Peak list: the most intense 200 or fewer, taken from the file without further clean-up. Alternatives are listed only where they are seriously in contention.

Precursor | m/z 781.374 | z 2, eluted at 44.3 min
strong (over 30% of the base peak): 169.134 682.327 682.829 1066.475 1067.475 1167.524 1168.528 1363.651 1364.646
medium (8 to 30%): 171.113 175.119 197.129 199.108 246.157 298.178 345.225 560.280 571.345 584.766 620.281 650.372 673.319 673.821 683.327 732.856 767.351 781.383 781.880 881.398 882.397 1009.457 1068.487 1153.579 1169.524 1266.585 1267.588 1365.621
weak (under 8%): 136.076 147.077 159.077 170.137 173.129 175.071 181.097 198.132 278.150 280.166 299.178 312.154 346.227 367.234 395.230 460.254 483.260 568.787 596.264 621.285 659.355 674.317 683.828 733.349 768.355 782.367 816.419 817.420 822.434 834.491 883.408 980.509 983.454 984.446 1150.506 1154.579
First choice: PTPVTGQNFC(+57.02)DVAR 99%
Modified residues: carbamidomethylation on C10
Chemical formula: C66H104N20O22S
Theoretical neutral mass: 1560.7355 Da
Matched intensity: 87%
Bonds covered: 13 of 13
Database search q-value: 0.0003
Specificity: one end was not made by the enzyme
Order not fixed by the main ion series: none
Interpreted peaks:
y(12)++ 682.33
y(10) 1167.52
y(12)++ isotope 682.83
y(10) isotope 1168.53
y(9) 1066.48
y(12) 1363.65
PV-CO internal 169.13
y(12) isotope 1364.65
y(9) isotope 1067.48
y(7) 881.40
PV internal 197.13
y(12)++ 2nd isotope 683.33
b(2) 199.11
a(2) 171.11
y(6) 767.35
y(10) 2nd isotope 1169.52
y(3) 345.23
y(2) 246.16
TPV internal 298.18
y(11) 1266.59
y(7) isotope 882.40
y(5) 620.28
y(12)-H2O++ 673.32
y(1) 175.12
y(12)-H2O++ isotope 673.82
y(11) isotope 1267.59
precursor++ 781.38
y(8) 1009.46
precursor++ isotope 781.88
y(9) 2nd isotope 1068.49
y(13)++ 732.86
a(4) 367.23
b(2)-H2O 181.10
y(5) isotope 621.29
y(12)-H2O++ 2nd isotope 674.32
y(10)-NH3 1150.51
b(3)-H2O 278.15
b(4) 395.23
y(6) isotope 768.36
y(12)++ 3rd isotope 683.83
y(7) 2nd isotope 883.41
TPV-H2O internal 280.17
PVTGQ internal 483.26
y(4) 460.25
TPV internal isotope 299.18
PV-CO internal isotope 170.14
y(3) isotope 346.23
PV internal isotope 198.13
TG internal 159.08

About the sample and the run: Digestion of the proteins employed trypsin. Mass spectrometer Q Exactive, fragmentation HCD.